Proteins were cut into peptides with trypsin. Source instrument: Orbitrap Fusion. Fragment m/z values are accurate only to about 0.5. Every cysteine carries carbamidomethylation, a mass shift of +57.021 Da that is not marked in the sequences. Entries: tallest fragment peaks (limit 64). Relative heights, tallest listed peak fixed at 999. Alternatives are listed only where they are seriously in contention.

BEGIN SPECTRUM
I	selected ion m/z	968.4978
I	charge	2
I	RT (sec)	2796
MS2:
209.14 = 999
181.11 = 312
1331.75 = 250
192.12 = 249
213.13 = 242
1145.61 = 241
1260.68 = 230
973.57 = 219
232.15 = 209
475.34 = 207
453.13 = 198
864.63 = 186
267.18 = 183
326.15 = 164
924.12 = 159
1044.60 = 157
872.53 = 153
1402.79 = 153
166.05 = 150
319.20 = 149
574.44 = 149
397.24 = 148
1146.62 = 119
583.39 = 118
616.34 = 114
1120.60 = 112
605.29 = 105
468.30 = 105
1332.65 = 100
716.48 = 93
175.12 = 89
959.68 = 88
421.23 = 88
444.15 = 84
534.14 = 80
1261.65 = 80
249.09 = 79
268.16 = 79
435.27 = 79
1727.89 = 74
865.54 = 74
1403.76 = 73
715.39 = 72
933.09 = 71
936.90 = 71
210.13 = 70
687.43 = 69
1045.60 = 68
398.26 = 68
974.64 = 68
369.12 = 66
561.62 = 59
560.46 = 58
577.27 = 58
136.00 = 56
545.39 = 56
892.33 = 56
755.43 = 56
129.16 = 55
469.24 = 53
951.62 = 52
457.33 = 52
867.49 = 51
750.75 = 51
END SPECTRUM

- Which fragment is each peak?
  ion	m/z
y1	175.12
y2	232.15
y3	319.20
y5	475.34
y6	574.44
y7	687.43
y9	872.53
y10	973.57
y11	1044.60
y12	1145.61
y13	1260.68
y14	1331.75
y15	1402.79
y18	1727.89
y18^2	864.63
y19^2	933.09
b2	209.14
b4	421.23
b6	605.29
b9	892.33
y5-H2O	457.33
y19-H2O^2	924.12
b2-NH3	192.12
a2	181.11
a6	577.27
p-H2O^2	959.68
y10 13C	974.64
y11 13C	1045.60
y12 13C	1146.62
y13 13C	1261.65
y14 13C	1332.65
y15 13C	1403.76

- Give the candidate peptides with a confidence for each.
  {"AHPDLAADTATGQIVGVSGR": 0.99}

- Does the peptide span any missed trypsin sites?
  It has none.

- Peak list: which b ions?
  b2, b4, b6 and b9.

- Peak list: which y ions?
  y1, y2, y3, y5, y6, y7, y9, y10, y11, y12, y13, y14, y15, y18 and y19.